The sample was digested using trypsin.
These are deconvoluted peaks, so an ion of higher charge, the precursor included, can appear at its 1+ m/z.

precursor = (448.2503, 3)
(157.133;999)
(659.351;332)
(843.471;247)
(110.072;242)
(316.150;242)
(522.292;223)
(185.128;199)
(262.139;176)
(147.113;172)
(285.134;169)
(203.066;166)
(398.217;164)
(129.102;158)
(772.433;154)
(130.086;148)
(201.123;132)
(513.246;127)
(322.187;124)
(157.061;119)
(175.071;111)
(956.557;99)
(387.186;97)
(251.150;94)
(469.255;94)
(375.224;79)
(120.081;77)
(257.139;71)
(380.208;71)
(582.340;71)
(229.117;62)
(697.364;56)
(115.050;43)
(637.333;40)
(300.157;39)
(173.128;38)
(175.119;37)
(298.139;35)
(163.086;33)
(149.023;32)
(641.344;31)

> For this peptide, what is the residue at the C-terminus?
K (lysine).

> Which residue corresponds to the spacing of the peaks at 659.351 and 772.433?
That is a gap of 113.082, so it matches leucine or isoleucine (L/I) (residue mass 113.084).

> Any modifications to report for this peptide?
Modifications to report: none.

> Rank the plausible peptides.
- ALSDLAIHFLDK (confidence 99%)

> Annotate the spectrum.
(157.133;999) [a2]
(659.351;332) [y5]
(843.471;247) [y7]
(110.072;242) [immonium H]
(316.150;242) [int. LSD]
(522.292;223) [y4]
(185.128;199) [b2]
(262.139;176) [y2]
(147.113;172) [y1]
(285.134;169) [int. HF]
(203.066;166) [int. SD]
(398.217;164) [int. IHF]
(129.102;158) [y1-18]
(772.433;154) [y6]
(130.086;148) [y1-17]
(201.123;132) [int. LS]
(513.246;127) [int. HFLD]
(322.187;124) [int. AIH]
(157.061;119) [?]
(175.071;111) [int. SD-28]
(956.557;99) [y8]
(387.186;97) [b4]
(251.150;94) [int. IH]
(469.255;94) [int. AIHF]
(375.224;79) [y3]
(120.081;77) [immonium F]
(257.139;71) [int. HF-28]
(380.208;71) [?]
(582.340;71) [?]
(229.117;62) [int. DL]
(697.364;56) [?]
(115.050;43) [?]
(637.333;40) [?]
(300.157;39) [int. DLA]
(173.128;38) [int. LS-28]
(175.119;37) [?]
(298.139;35) [int. LSD-18]
(163.086;33) [?]
(149.023;32) [?]
(641.344;31) [y5-18]

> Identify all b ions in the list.
b2 and b4.

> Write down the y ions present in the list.
y1, y2, y3, y4, y5, y6, y7 and y8.

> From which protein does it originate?
T-complex protein 1 subunit delta (LOC118281587, A0A2H1V5C0, Spodoptera frugiperda), residues 305 to 316 (not unique: other genes encoding it, 1).

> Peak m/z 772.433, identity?
Identity of m/z 772.433: y6 - the last 6 residues (IHFLDK), charge 1+.